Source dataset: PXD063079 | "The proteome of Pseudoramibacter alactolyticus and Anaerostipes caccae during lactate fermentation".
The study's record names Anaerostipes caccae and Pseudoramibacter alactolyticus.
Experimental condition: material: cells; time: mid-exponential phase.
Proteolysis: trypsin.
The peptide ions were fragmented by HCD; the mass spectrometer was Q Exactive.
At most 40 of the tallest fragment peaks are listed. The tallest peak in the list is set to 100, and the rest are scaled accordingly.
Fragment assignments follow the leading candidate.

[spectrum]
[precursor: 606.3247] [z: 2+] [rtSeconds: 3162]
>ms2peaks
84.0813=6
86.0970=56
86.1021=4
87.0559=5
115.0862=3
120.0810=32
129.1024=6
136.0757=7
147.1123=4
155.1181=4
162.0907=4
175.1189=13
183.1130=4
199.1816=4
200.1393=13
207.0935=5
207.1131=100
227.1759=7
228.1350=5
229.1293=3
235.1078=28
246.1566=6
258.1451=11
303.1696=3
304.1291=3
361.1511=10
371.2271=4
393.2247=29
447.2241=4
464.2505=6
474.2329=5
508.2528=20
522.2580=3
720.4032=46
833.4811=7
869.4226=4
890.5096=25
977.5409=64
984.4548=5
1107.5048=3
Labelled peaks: y1 at 175.1189, y2 at 246.1566, y3 at 393.2247, y4 at 508.2528, y6 at 720.4032, y7 at 833.4811, y8 at 890.5096, y9 at 977.5409, b2 at 235.1078, y2-NH3 at 229.1293, b3-H2O at 304.1291, b4-H2O at 361.1511, b5-H2O at 474.2329, a2 at 207.1131, int. LL-CO at 199.1816, int. LL at 227.1759, int. SGL at 258.1451, int. SGLL at 371.2271, imm(L/I) at 86.0970, imm(F) at 120.0810
Rank 1: SFSGLLVDFAR - secure, 99%
Theoretical neutral mass: 1210.6346 Da
Precursor mass error: +0.2 ppm
Bond coverage: 8 of 10
Order not fixed by the main ion series: S1-F2, L6-V7